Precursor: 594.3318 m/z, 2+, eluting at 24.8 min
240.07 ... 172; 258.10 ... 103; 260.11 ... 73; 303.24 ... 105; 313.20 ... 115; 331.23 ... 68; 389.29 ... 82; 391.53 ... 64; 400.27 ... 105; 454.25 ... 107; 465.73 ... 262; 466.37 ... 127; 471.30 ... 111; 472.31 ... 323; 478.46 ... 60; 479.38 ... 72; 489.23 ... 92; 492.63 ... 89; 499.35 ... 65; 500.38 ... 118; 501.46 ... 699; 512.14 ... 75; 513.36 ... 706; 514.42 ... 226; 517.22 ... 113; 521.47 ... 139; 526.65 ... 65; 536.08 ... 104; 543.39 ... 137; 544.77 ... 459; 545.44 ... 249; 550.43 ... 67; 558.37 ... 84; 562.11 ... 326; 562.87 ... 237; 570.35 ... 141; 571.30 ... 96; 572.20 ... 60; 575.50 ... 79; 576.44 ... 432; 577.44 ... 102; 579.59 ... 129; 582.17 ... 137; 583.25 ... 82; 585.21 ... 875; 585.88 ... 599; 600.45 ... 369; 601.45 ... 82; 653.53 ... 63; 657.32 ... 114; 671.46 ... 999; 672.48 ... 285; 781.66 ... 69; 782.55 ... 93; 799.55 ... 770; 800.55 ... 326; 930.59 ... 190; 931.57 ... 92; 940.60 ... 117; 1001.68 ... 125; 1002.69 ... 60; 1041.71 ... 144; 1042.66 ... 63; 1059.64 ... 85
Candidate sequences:
1. VSAMQASPIRK - 99%
Elemental formula: C50H90N16O15S
Calculated monoisotopic mass: 1186.6492 Da
Mass error: -0.2 ppm
Share of listed intensity explained: 62%
Bonds covered: 9 of 10
Protein: Aminotransferase (aspB, Q18BK6)
Observed mass: 1186.649 Da
Ions assigned: 671.46 -> y6 | 585.21 -> p-H2O^2 | 799.55 -> y7 | 513.36 -> y4 | 501.46 -> y9^2 | 544.77 -> y10^2 | 600.45 -> y5 | 800.55 -> y7 M+1 | 672.48 -> y6 M+1 | 465.73 -> y8^2 | 514.42 -> y4 M+1 | 930.59 -> y8 | 1041.71 -> b10 | 570.35 -> b6-H2O | 521.47 -> b10^2 | 1001.68 -> y9 | 657.32 -> b7-H2O | 517.22 -> b5 | 303.24 -> y2 | 400.27 -> y7^2 | 258.10 -> b3 | 782.55 -> y7-NH3 | 931.57 -> y8 M+1 | 601.45 -> y5 M+1 | 389.29 -> b4 | 781.66 -> y7-H2O | 499.35 -> b5-H2O | 653.53 -> y6-H2O | 1042.66 -> b10 M+1 | 1002.69 -> y9 M+1

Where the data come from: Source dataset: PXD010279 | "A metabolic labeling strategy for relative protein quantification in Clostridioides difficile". The specimen is from Clostridioides difficile 630. Sample conditions: strain: 630Δerm; material: cells; extract: cytosolic protein fraction; medium: brain heart infusion (BHI) complex medium; time: late exponential phase; internal standard: 15N-labelled cells grown on 15N-CDCM. Cleavage enzyme: trypsin. How were the spectra acquired? On LTQ Orbitrap Velos, using CID. MS2 resolution: low (0.5 m/z tolerance).